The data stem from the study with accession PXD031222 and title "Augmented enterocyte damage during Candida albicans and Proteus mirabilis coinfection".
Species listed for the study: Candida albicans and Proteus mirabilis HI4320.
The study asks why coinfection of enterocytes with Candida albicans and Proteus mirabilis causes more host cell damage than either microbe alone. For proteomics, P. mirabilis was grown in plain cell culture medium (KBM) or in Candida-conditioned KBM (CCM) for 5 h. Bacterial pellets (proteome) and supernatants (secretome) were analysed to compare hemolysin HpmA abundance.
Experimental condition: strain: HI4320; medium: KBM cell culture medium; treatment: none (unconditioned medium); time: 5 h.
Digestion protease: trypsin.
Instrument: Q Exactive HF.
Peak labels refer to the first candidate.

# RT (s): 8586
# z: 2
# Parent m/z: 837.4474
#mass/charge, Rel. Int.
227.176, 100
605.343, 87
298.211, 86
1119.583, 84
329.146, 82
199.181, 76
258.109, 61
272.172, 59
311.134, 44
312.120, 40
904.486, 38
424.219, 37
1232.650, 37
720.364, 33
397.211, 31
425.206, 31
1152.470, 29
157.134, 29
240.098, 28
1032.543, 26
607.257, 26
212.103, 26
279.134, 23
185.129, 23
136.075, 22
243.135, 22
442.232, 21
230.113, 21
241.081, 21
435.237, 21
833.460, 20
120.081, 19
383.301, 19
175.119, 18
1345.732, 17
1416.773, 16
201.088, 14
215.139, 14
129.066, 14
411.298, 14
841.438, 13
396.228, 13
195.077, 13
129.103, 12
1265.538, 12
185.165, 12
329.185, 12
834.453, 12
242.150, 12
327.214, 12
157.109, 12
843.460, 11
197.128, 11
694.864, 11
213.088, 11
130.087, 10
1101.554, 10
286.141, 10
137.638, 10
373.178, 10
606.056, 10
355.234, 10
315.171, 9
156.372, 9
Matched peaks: {"Y immonium": 136.075, "int. AL-CO": 157.134, "int. AL": 185.129, "int. LL-CO": 199.181, "int. EA": 201.088, "int. LL": 227.176, "a_2": 230.113, "b_2-H2O": 240.098, "b_2-NH3": 241.081, "b_2": 258.109, "y_2": 279.134, "int. DAV": 286.141, "int. ALL": 298.211, "b_3-H2O": 311.134, "b_3-NH3": 312.120, "int. AVR": 327.214, "b_3": 329.146, "b_4-H2O": 424.219, "b_4-NH3": 425.206, "y_3": 435.237, "b_4": 442.232, "y_5": 605.343, "y_6": 720.364, "y_7": 833.460, "b_8": 841.438, "y_8": 904.486, "y_9": 1032.543, "y_10-H2O": 1101.554, "y_10": 1119.583, "y_11": 1232.650, "y_12": 1345.732, "y_13": 1416.773}
Likeliest peptide: QEALLSQAIDAVRPY
Confidence: 99%
Mods: none | Calculated monoisotopic mass: 1672.8784 Da | Error: +1.1 ppm | Share of listed intensity explained: 70% | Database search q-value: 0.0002 | Source protein: Plasmid ATP-dependent helicase (PMI2480, B4EWU7) | Location: 879-893 | Species: Proteus mirabilis | Specificity: one end was not made by the enzyme